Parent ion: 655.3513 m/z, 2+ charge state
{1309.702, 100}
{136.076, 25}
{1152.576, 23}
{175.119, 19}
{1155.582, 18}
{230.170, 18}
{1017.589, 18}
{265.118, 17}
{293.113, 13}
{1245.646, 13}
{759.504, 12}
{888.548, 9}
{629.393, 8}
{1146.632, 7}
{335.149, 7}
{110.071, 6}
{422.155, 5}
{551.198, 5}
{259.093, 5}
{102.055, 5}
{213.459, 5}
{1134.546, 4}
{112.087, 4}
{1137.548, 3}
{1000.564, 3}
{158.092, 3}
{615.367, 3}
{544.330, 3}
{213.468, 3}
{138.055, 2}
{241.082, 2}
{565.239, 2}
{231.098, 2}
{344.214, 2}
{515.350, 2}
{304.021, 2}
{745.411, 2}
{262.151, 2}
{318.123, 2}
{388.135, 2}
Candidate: YEEEINK(tmt)R
Assignment confidence: 0.99
Other possibilities: none
PTMs: a TMT 6/10/11-plex tag on K7; Calculated mass: 1308.6877 Da; Precursor mass error: +0.3 ppm; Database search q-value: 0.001; Observed mass: 1308.688 Da
Explained peaks:
imm. E: 102.055
imm. R-NH3: 112.087
imm. Y: 136.076
y1-NH3: 158.092
y1: 175.119
whole tag: 230.170
a2: 265.118
b2: 293.113
internal EEE: 388.135
b3: 422.155
y2-NH3: 515.350
b4: 551.198
y3-NH3: 629.393
y4: 759.504
y5: 888.548
y6-NH3: 1000.564
y6: 1017.589
y7: 1146.632
p: 1309.702

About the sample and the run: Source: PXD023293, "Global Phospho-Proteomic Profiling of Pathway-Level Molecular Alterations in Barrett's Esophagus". The sample is from Homo sapiens. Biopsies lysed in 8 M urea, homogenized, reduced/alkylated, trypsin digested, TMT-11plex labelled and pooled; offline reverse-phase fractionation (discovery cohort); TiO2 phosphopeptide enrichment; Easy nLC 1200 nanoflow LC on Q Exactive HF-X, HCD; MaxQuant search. The sample: material: esophageal biopsy; multiplexed: Barrett's esophagus, paired adjacent normal and non-Barrett's control biopsies. Peptides were produced with trypsin as the protease. Source instrument: Q Exactive HF-X. Peaks come from MaxQuant's processed lists, in which most multiply charged fragments are given as 1+.